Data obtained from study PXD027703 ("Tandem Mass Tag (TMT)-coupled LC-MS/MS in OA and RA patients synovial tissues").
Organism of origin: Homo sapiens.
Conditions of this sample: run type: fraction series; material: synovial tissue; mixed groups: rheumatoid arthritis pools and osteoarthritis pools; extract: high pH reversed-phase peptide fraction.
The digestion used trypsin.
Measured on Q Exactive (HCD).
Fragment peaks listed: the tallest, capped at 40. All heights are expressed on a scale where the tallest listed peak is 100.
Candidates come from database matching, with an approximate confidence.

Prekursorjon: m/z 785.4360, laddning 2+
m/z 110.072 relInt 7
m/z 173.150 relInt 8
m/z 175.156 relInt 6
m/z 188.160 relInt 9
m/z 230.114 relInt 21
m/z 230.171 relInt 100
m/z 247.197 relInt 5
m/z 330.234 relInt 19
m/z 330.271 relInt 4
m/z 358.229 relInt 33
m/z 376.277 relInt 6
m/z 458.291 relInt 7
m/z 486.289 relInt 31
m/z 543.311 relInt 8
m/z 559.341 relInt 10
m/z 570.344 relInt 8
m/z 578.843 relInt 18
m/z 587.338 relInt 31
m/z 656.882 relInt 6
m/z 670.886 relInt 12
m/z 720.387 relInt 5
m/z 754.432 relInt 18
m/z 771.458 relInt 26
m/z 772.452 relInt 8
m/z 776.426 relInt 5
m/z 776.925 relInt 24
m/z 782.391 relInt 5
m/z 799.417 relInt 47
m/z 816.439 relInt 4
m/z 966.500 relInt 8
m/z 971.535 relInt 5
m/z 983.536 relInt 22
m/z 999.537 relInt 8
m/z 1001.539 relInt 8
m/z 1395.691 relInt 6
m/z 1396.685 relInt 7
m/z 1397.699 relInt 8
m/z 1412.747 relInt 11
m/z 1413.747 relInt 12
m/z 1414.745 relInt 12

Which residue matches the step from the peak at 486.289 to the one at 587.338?
That is a gap of 101.049, so it matches threonine (T) (residue mass 101.048).

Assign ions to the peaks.
230.11 y2 +PN; 771.46 y5 +K(+229.16)PS; 983.54 y7 +PD; 358.23 b1 +(+229.16)-Q; 486.29 b2 +Q; 587.34 b3 +T; 799.42 b5 +PD; 578.84 b6^2 +K(+229.16); 670.89 b8^2 +PS; 754.43 y5-17; 782.39 b5-17; 330.23 a1; 458.29 a2; 559.34 a3; 776.43 precursor-18^2; 776.93 precursor-17^2; 570.34 internal-PDK(+229.16); 230.17 cleaved tag

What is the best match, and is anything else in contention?
(+229.16)-QQTPDK(+229.16)PSPN
Match probability: 0.99